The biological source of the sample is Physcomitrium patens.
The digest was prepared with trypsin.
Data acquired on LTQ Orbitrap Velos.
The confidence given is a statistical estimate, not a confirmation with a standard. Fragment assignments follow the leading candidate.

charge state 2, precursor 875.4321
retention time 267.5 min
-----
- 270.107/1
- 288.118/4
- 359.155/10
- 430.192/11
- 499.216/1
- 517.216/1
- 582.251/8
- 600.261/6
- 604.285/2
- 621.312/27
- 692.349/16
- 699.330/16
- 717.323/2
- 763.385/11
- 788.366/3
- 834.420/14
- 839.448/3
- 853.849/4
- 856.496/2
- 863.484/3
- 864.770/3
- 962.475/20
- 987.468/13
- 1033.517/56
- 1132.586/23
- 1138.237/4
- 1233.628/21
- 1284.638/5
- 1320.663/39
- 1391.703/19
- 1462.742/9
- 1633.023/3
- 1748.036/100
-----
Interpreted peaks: 621.312 [y4], 692.349 [y5 +A], 763.385 [y6 +A], 834.420 [y7 +A], 962.475 [y8 +Q], 1033.517 [y9 +A], 1132.586 [y10 +V], 1233.628 [y11 +T], 1320.663 [y12 +S], 1391.703 [y13 +A], 1462.742 [y14 +A], 288.118 [b3 +(ac)-SSA], 359.155 [b4 +A], 430.192 [b5 +A], 517.216 [b6 +S], 788.366 [b9 +TVA], 987.468 [b11 +QA], 604.285 [y4-NH3], 270.107 [b3-H2O], 499.216 [b6-H2O], 600.261 [b7-H2O], 699.330 [b8-H2O]
Assignment: (ac)-SSAAASTVAQAAAPYWR
Confidence in the match: firm, 99%
PTMs: acetylation on the N-terminus
Formula: C77H116N22O25
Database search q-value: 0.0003
Protein's organism: Physcomitrium patens